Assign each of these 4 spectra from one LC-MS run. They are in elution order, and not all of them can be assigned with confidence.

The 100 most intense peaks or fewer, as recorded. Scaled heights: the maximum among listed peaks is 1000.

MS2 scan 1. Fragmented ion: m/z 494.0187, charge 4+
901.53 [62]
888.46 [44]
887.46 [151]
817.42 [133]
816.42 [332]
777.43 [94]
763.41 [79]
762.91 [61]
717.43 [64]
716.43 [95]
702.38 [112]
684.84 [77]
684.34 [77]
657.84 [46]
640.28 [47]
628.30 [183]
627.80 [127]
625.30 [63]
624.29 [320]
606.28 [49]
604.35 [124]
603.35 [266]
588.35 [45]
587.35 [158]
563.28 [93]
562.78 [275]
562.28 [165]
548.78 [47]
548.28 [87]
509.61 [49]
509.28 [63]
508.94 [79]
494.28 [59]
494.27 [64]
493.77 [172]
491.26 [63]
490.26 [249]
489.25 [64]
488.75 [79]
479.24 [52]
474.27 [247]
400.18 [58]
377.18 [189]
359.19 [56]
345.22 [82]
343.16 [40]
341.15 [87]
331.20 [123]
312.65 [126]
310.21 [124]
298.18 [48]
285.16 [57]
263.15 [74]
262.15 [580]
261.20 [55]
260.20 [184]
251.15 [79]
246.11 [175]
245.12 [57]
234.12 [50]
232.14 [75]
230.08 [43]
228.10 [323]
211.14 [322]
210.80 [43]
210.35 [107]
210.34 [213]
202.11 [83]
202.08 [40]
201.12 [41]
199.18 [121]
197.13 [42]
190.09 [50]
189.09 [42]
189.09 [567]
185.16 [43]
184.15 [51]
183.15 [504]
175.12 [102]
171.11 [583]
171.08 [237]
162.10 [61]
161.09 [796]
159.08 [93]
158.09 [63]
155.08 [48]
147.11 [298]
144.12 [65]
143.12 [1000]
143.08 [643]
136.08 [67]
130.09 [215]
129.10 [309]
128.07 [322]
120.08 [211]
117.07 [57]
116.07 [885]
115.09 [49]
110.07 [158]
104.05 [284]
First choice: IGNLRKSNGETAEIIDSR
Chance of being right: 75%
Annotated peaks:
ion	m/z
a2	143.12
b2	171.11
y2	262.15
y5	603.35
y4	490.26
y3	377.18
y5 iso1	604.35
y1	175.12
y2 iso1	263.15
a2 iso1	144.12
y4 iso1	491.26
y1-NH3	158.09
y2-NH3	245.12
b3	285.16
y3^2	189.09

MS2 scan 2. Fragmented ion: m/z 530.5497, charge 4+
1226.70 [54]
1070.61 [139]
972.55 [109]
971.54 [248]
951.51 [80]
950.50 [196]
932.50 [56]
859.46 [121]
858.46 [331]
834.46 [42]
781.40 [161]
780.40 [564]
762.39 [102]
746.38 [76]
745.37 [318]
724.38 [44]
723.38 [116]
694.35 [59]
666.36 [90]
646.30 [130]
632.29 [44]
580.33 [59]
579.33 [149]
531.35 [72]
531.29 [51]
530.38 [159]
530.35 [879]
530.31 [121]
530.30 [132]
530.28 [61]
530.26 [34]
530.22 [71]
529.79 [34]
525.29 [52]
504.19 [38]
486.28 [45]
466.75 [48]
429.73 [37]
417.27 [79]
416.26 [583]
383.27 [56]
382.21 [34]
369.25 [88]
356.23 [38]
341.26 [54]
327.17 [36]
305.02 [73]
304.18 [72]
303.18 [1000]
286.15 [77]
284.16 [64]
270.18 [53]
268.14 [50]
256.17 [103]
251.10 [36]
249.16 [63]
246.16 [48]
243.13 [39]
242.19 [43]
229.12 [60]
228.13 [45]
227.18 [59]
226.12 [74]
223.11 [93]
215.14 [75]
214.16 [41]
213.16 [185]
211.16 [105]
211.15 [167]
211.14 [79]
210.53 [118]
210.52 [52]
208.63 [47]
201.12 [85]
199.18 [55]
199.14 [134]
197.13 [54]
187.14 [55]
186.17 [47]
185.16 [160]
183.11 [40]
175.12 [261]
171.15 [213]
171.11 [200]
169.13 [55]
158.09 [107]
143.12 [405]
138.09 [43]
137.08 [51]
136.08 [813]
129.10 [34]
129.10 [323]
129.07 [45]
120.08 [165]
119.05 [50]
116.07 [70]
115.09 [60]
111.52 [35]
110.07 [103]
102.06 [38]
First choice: IKSDSDVLLVVGIGGSYLGAR
Chance of being right: 99%
Mods: none | Calculated mass: 2118.1685 Da | Bonds covered: 16 of 20
Annotated peaks:
ion	m/z
y3	303.18
immonium Y	136.08
y4	416.26
y8	780.40
internal GI-CO	143.12
b8	858.46
b7	745.37
y1	175.12
b9	971.54
internal VV-CO	171.15
internal GI	171.11
y10	950.50
internal VL	213.16
y8 iso1	781.40
internal VL-CO	185.16
y5	579.33
b10	1070.61
internal VV	199.14
b6	646.30
b8 iso1	859.46
y7	723.38
b9 iso1	972.55
y1-NH3	158.09
internal VVG	256.17
y8-H2O	762.39
internal SY-CO	223.11
y6	666.36
internal LVVG	369.25
y10 iso1	951.51
y4 iso1	417.27
y3-NH3	286.15
b7 iso1	746.38
y3 iso1	304.18
y5 iso1	580.33
internal LL	227.18
y10-H2O	932.50
internal LL-CO	199.18
b12	1226.70
internal VGI	270.18
y11^2	525.29
immonium Y iso1	137.08
y10-H2O^2	466.75
y2	246.16
internal VL-CO iso1	186.17
y4^2	208.63
internal GIG	228.13
b9^2	486.28
internal GA	129.07
y7 iso1	724.38
b2	242.19
internal VL iso1	214.16
b8^2	429.73
internal SY	251.10

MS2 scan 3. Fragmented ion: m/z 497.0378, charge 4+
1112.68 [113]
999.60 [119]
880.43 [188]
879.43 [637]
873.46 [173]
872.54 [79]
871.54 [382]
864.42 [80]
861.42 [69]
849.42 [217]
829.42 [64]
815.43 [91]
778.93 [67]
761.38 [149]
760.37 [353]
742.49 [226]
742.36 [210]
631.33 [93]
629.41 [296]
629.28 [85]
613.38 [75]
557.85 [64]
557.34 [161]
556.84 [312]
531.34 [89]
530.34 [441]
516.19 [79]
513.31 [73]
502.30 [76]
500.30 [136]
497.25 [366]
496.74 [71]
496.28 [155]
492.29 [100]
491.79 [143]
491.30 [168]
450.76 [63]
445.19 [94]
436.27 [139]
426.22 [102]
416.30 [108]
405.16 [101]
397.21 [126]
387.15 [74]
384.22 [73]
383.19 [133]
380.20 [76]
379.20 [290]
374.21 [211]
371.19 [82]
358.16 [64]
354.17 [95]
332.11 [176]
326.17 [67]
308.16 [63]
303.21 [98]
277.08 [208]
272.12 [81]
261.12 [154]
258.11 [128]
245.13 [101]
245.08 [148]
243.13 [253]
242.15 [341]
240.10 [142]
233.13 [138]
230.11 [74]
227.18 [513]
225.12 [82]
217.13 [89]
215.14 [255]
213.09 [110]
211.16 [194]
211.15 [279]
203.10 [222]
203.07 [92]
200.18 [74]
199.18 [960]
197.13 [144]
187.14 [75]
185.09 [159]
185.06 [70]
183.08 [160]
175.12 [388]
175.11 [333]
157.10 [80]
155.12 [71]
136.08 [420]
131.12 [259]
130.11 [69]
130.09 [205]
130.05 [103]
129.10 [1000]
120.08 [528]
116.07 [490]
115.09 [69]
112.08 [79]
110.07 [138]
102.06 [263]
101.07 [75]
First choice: IITTSDEILQELVNLKR
Chance of being right: 99%
Mods: none | Calculated mass: 1984.1205 Da | Bonds covered: 13 of 16
Annotated peaks:
ion	m/z
a2	199.18
b2	227.18
y4	530.34
y1	175.12
y7	871.54
b7	760.37
y9^2	556.84
y5	629.41
immonium E	102.06
y6	742.49
b7-H2O	742.36
internal SDE	332.11
b8	873.46
y8-H2O^2	491.30
y9^2 iso1	557.34
b7 iso1	761.38
y8-NH3^2	491.79
y7^2	436.27
y8^2	500.30
y8	999.60
y9	1112.68
y3	416.30
internal TTSD	405.16
y8-NH3^2 iso1	492.29
y2	303.21
internal SDEI	445.19
b6	631.33
y4 iso1	531.34
internal LQE	371.19
y7 iso1	872.54
immonium Q	101.07
y10^2	613.38
a2 iso1	200.18
y4-NH3	513.31
y13^2	778.93
internal DEI	358.16
y9^2 iso2	557.85

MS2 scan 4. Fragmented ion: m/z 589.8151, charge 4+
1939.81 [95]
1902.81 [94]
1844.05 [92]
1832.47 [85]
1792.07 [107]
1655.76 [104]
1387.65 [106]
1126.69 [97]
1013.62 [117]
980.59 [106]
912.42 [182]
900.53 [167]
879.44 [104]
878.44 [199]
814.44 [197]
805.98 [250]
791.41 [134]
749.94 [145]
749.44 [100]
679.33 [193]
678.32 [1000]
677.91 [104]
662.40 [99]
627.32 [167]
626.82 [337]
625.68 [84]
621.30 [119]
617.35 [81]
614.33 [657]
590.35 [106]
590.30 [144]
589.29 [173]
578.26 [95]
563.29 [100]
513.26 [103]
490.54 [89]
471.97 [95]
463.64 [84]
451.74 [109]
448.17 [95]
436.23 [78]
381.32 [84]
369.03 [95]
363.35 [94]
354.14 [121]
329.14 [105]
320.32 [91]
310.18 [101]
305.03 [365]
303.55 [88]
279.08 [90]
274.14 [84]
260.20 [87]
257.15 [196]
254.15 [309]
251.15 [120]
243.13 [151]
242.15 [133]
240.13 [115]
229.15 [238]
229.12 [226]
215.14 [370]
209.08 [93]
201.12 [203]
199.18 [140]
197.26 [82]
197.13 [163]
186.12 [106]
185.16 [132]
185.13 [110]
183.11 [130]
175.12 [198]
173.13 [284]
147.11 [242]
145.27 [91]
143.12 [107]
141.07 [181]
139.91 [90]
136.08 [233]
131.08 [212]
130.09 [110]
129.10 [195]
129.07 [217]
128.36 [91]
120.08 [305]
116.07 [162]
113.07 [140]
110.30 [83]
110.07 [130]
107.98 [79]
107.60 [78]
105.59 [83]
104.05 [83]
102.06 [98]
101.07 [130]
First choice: ISGHM[Oxidation]LEGALVAGLLSIGAEVM[Oxidation]R
Chance of being right: 90%
Mods: oxidation on M5 and oxidation on M22 | Calculated mass: 2355.2290 Da | Bonds covered: 9 of 22
Annotated peaks:
ion	m/z
y6	678.32
y6-CH4SO	614.33
b13^2	626.82
a2	173.13
b2	201.12
y8	878.44
y1	175.12
y8-CH4SO	814.44
y6 iso1	679.33
b9	912.42
b13^2 iso1	627.32
y7	791.41
internal GAL	242.15
b2-H2O	183.11
immonium H	110.07
y5	621.30
b3-H2O	240.13
y8 iso1	879.44
b10^2	513.26
immonium E	102.06
immonium M	104.05

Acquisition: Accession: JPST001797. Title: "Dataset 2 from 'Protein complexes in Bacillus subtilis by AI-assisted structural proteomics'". Sample organism: Bacillus subtilis subsp. subtilis str. 168. Whole-cell crosslinking mass spectrometry maps protein-protein interactions in Bacillus subtilis. Cells were crosslinked in suspension with the cleavable crosslinker DSSO, lysed, and this dataset covers the cell debris (insoluble) proteome, digested, enriched and fractionated by strong cation exchange and peptide size exclusion chromatography. Interactions were used to validate AlphaFold-Multimer structural models. Recorded for this sample: strain: 168; material: cell debris (insoluble fraction); treatment: in-cell crosslinking with DSSO; fraction: SCX 6, SEC 8. Proteins were digested with trypsin. Mass spectrometer: Q Exactive HF.